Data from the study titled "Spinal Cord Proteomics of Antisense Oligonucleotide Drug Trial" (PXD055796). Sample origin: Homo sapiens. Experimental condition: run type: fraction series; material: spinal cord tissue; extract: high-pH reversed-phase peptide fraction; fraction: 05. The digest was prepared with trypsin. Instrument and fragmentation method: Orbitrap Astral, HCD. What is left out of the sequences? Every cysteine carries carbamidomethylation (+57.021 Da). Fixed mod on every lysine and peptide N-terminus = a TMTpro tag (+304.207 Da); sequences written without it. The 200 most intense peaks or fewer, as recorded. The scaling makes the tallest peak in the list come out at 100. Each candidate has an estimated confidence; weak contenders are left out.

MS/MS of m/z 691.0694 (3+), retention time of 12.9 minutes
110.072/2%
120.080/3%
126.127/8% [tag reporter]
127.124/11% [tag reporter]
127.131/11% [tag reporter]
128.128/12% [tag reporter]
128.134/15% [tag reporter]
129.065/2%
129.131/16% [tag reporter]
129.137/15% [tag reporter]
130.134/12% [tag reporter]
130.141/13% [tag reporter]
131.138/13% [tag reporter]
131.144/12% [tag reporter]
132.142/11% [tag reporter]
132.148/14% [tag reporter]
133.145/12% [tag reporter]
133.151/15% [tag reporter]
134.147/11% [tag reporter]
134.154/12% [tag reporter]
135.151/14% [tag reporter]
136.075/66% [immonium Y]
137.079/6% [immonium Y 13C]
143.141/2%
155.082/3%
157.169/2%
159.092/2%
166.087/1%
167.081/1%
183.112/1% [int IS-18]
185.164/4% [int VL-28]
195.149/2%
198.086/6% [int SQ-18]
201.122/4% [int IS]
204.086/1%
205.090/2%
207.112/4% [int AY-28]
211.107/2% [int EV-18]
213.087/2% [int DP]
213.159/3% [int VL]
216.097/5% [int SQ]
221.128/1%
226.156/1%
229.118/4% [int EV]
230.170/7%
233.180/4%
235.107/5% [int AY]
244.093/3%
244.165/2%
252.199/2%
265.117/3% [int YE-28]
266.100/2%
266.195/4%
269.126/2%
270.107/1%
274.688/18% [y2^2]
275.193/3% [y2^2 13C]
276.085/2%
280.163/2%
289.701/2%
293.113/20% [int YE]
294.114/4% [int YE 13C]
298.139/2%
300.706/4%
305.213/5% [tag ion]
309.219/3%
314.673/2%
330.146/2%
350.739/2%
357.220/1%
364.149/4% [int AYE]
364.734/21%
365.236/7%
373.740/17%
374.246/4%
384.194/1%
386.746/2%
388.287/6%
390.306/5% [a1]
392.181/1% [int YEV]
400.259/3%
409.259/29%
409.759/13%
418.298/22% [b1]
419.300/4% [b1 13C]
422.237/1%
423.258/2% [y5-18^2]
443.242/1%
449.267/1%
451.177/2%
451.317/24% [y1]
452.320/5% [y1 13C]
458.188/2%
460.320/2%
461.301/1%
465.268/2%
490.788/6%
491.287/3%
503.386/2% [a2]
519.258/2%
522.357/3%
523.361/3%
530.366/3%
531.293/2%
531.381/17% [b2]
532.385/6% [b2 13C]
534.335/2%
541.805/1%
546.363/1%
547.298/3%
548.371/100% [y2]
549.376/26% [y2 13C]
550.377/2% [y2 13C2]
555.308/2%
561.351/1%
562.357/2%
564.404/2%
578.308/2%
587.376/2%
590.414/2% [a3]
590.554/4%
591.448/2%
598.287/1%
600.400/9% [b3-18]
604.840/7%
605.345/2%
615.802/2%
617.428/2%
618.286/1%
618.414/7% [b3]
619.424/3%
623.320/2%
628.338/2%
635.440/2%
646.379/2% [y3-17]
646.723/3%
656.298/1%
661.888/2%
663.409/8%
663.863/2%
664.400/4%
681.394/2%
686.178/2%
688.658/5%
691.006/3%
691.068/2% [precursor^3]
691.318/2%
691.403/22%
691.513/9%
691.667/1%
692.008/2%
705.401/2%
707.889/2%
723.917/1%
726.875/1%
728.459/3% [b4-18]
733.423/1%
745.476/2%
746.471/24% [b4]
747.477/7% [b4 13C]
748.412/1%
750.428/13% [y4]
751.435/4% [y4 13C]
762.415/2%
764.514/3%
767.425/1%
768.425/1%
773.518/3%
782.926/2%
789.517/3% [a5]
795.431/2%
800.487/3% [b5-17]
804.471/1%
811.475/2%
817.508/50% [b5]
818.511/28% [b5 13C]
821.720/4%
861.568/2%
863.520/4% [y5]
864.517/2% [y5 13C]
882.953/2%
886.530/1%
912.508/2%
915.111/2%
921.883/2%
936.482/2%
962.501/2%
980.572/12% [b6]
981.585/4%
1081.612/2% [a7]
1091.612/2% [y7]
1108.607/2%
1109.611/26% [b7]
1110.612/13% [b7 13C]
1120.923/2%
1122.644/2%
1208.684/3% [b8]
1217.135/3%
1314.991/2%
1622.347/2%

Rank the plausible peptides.
* LISQAYEVLSDPK: secure

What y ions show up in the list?
y1, y2, y4, y5 and y7.

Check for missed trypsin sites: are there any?
No.